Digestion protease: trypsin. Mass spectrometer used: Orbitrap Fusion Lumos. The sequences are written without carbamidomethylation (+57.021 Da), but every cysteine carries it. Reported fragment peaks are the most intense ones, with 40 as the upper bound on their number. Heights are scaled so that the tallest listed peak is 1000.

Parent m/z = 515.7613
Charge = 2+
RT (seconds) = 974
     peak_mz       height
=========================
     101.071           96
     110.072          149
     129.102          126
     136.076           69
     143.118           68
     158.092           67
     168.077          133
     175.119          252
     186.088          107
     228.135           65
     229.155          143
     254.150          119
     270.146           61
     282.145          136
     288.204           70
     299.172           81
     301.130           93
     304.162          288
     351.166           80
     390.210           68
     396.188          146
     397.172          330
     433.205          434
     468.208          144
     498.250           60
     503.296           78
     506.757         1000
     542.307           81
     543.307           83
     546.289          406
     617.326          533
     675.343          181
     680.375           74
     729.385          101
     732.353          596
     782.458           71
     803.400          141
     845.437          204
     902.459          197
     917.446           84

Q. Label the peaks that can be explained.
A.
mz,ion
175.119,y1 +R
304.162,y2 +E
433.205,y3 +E
546.289,y4 +I
617.326,y5 +A
732.353,y6 +D
845.437,y7 +L
902.459,y8 +G
186.088,b2 +QG
299.172,b3 +L
168.077,b2-18
282.145,b3-17
396.188,b4-18
397.172,b4-17
468.208,b5-17
101.071,a1
158.092,a2
506.757,precursor-18(2+)

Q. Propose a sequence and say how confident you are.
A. QGLDAIEER (0.99)